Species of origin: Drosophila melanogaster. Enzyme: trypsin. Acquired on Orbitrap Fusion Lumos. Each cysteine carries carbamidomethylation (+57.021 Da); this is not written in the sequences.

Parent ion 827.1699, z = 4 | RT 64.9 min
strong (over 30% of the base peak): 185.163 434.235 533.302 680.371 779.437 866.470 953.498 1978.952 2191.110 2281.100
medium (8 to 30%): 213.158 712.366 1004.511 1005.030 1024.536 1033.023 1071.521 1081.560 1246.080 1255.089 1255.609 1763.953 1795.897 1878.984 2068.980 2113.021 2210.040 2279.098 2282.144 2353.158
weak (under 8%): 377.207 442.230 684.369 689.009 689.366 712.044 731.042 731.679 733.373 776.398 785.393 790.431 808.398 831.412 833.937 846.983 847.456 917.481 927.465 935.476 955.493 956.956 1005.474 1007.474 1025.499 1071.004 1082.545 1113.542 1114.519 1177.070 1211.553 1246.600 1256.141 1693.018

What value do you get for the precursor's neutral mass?
(m/z − 1.00728) × 4 = 3304.650 Da.

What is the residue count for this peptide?
31 residues.

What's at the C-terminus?
Arginine, i.e. R.

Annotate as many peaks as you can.
a2 185.16, b2 213.16, y3 377.21, y4 434.24, b4 442.23, y5 533.30, y6 680.37, y7 779.44, b14²⁺ 790.43, b15²⁺ 846.98, y8 866.47, y9 953.50, y27³⁺ 955.49, b18²⁺ 1004.51, y10 1024.54, b19²⁺ 1033.02, y11 1081.56, b22²⁺ 1177.07, b24-H2O²⁺ 1255.09, b24-NH3²⁺ 1255.61, b16 1763.95, b17 1878.98, b21 2282.14, b22 2353.16

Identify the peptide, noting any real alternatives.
{"LVNDPIDIAHIHQLLADEGCGASSVFVGTTR": 0.99}

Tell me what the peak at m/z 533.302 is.
The signal at m/z 533.302 corresponds to y5, namely the last 5 residues (VGTTR), charge 1+.

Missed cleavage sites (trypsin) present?
None.

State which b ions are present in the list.
b2, b4, b14, b15, b16, b17, b18, b19, b21 and b22.